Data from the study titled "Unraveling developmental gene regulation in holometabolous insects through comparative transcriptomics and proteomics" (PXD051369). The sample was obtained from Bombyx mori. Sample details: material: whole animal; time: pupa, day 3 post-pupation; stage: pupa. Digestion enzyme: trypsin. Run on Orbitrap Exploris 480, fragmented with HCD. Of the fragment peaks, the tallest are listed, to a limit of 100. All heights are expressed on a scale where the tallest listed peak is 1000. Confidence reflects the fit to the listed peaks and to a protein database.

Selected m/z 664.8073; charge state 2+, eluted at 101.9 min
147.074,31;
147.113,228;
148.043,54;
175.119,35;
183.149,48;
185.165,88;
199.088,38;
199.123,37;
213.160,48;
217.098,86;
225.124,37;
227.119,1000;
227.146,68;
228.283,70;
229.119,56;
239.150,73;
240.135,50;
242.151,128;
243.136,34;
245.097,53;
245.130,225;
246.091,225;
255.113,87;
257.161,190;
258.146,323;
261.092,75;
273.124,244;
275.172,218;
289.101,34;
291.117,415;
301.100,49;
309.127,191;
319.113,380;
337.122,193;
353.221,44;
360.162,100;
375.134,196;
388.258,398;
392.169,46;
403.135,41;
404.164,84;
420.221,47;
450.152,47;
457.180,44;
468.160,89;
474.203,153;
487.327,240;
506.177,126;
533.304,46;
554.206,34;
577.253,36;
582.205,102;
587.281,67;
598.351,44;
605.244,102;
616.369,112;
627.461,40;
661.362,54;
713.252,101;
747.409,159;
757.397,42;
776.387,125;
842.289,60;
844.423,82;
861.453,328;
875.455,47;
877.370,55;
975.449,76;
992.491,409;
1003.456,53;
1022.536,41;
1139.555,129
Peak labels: 147.113 y1+ +K, 275.172 y2+ +Q, 388.258 y3+ +L, 487.327 y4+ +V, 616.369 y5+ +E, 747.409 y6+ +M, 861.453 y7+ +N, 992.491 y8+ +M, 1139.555 y9+ +F, 337.122 b2+ +[Acetyl]-M[Oxidation]F, 468.160 b3+ +M, 582.205 b4+ +N, 713.252 b5+ +M, 842.289 b6+ +E, 257.161 y2-H2O+, 258.146 y2-NH3+, 598.351 y5-H2O+, 844.423 y7-NH3+, 273.124 b2-CH4SO+, 319.113 b2-H2O+, 404.164 b3-CH4SO+, 450.152 b3-H2O+, 309.127 a2+, 185.165 int VL-CO, 213.160 int VL, 229.119 int EV, 242.151 int LQ, 246.091 int MN, 261.092 int ME, 360.162 int MEV, 375.134 int NME, 474.203 int NMEV, 506.177 int MNME
Suggested sequence: [Acetyl]-M[Oxidation]FMNMEVLQK
Estimated confidence: 0.90
Could also be: n/a
Theoretical neutral mass: 1327.5975 Da
Explained intensity: 61%
Backbone bonds with an ion: 9 of 9
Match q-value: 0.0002
Observed mass: 1327.600 Da
Residues the ladder does not order: none